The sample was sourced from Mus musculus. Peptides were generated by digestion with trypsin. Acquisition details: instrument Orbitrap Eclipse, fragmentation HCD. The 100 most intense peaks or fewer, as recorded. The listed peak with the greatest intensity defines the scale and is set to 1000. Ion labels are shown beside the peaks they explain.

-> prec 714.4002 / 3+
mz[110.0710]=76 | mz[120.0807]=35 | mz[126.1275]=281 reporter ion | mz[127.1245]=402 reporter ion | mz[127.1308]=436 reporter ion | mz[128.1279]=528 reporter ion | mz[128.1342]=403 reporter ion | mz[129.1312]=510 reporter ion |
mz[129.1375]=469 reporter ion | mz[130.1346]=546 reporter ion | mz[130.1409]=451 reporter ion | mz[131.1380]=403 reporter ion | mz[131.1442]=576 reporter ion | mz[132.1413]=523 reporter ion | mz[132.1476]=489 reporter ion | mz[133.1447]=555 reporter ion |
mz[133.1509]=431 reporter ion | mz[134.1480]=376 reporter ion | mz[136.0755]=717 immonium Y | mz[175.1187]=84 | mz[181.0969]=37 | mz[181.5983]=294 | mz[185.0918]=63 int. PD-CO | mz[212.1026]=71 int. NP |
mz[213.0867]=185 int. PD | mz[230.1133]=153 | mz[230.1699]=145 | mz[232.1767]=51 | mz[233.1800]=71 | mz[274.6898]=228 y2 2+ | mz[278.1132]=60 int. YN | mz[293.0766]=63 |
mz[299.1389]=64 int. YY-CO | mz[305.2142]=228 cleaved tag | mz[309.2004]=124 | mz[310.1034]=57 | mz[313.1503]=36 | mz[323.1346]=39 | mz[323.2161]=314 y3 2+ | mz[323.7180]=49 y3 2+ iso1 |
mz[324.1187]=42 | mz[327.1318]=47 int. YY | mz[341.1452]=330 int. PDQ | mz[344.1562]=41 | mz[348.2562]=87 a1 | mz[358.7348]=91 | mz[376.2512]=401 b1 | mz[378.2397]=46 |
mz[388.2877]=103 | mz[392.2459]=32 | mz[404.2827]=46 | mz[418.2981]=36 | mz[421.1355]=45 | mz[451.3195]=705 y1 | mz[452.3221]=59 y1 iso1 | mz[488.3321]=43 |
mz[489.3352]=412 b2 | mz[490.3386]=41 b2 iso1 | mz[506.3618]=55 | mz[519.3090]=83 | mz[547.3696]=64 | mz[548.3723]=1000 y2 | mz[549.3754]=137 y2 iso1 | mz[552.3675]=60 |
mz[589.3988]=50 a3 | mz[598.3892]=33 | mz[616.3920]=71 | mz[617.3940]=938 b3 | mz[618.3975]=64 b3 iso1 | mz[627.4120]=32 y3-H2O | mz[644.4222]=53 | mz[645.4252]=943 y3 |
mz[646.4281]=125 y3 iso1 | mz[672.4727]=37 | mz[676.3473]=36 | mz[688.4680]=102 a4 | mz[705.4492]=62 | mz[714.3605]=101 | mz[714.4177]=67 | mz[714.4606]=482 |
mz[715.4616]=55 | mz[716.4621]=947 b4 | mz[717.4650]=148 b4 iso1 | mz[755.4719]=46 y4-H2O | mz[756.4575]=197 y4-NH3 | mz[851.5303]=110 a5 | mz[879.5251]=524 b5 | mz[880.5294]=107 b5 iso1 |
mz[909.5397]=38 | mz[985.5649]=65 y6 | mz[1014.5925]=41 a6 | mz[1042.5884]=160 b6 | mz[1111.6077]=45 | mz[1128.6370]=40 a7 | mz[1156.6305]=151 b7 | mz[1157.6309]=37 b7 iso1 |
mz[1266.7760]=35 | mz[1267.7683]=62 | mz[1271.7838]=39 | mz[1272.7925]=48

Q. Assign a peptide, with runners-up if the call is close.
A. (tmtpro)-AIQVYYNPDQPPK(tmtpro)
ID confidence: almost certain